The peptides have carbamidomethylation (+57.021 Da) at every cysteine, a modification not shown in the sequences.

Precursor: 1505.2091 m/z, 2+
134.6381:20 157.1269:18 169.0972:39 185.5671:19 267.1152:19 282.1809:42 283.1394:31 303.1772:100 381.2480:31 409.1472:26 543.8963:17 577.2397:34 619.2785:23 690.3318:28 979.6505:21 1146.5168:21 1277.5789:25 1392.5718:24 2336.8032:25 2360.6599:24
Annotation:
y2 303.1772
PAI internal 282.1809
PA internal 169.0972
b5 577.2397
NPA internal 283.1394
PAIV internal 381.2480
b6 690.3318
b3 409.1472
y12 1277.5789
y5 619.2785
a2 267.1152
Top candidate: YMNPAIVAPDGFDIIDMTAGGQINSDQR (confidence 60%)
Neutral mass: 3008.404 Da

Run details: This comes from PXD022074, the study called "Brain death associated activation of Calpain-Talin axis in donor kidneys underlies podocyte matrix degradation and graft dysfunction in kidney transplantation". Species: Homo sapiens. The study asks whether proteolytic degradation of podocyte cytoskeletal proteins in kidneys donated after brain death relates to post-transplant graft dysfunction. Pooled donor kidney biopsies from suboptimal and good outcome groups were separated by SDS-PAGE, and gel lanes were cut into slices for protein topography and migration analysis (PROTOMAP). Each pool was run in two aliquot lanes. The sample: run type: fraction series; material: kidney cortex biopsy, pooled; fraction: gel slice 05. The digesting enzyme was trypsin. Data were collected on Q Exactive HF.